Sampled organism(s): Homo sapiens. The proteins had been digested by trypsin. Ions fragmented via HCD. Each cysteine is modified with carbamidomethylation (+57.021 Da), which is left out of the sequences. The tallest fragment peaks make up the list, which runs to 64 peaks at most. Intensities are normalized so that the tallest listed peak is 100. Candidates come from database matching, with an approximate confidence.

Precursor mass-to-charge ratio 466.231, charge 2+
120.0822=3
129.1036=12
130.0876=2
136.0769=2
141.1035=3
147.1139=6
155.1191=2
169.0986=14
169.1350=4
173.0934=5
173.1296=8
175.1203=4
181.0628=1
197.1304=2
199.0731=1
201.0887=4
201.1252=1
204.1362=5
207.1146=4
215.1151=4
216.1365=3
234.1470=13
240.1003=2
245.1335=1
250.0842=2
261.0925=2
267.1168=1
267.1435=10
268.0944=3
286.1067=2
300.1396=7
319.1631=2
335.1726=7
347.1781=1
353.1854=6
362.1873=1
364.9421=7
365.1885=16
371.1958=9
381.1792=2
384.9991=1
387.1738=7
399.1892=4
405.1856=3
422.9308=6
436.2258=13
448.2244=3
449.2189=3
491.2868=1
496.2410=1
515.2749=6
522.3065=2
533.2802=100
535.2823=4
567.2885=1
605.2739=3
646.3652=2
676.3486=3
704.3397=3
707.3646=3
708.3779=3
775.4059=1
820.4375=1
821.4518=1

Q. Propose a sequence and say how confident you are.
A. [Gln->pyro-Glu]-QSSLPAMSK
Assignment confidence: 99%
Competing matches: nothing close

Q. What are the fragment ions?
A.
- 533.28: y(5)+
- 365.19: y(3)+
- 169.10: int(PA)
- 234.15: y(2)+
- 436.23: y(4)+
- 129.10: y(1)-H2O+
- 267.14: y(5)++
- 371.20: a(4)+
- 173.13: int(SL-CO)
- 300.14: int(PAM)
- 387.17: int(PAMS)
- 147.11: y(1)+
- 399.19: b(4)+
- 268.09: b(3)-H2O+
- 216.14: y(2)-H2O+
- 141.10: int(PA-CO)
- 130.09: y(1)-NH3+
- 646.37: y(6)+
- 381.18: b(4)-H2O+
- 286.11: b(3)+
- 347.18: y(3)-H2O+
- 201.13: int(SL)
- 820.44: y(8)+
- 181.06: b(2)-H2O+
- 496.24: b(5)+
- 199.07: b(2)+

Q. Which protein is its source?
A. Protein wntless homolog (WLS, Q5T9L3), residues 411 to 419.

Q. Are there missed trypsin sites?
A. Zero.